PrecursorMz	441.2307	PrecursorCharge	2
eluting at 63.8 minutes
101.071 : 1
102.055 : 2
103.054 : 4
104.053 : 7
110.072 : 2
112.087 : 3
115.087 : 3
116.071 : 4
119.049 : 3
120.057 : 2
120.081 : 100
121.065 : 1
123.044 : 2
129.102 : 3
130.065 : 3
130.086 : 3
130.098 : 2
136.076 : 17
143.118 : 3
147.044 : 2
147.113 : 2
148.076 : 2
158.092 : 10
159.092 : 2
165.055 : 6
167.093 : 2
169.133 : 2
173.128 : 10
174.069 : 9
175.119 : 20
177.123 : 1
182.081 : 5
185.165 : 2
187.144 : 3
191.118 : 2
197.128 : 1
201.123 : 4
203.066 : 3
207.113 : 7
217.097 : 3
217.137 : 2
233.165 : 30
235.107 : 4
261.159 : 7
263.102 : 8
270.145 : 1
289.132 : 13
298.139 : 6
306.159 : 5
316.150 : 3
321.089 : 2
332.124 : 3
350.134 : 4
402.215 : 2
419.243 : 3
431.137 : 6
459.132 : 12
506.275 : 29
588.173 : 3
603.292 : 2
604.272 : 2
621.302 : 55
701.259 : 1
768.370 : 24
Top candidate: LFDSIMR
Estimated confidence: 0.99
Other possibilities: none found
Mods: none
Chemical formula: C39H64N10O11S
Monoisotopic mass: 880.4477 Da
Explained intensity: 73%
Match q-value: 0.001
Matched peaks:
104.053	imm(M)
112.087	imm(R-NH3)
120.081	imm(F)
158.092	y1-NH3
173.128	int SI-CO
175.119	y1
201.123	int SI
203.066	int DS
233.165	a2
235.107	int FD-CO
261.159	b2
263.102	int FD
289.132	y2-NH3
298.139	int DSI-H2O
306.159	y2
316.150	int DSI
332.124	int FDS-H2O
350.134	int FDS
402.215	y3-NH3
419.243	y3
506.275	y4
603.292	y5-H2O
604.272	y5-NH3
621.302	y5
768.370	y6

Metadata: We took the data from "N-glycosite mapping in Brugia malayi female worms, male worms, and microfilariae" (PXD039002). Derived from Brugia malayi. Worm lysis in SDS/DTT, FASP trypsin digestion, optional Fbs1-GYR N-glycopeptide enrichment, PNGase F deglycosylation in 18O water; nanoLC C18 (Aurora 25 cm) 180 min gradient, Q Exactive, top-10 stepped-energy HCD, technical triplicates. Conditions of this sample: material: microfilariae; time: microfilariae; treatment: PNGase F deglycosylation in 18O water; extract: total tryptic peptides (no enrichment). The sample was digested using trypsin. MS2 spectra: HCD, acquired on Q Exactive.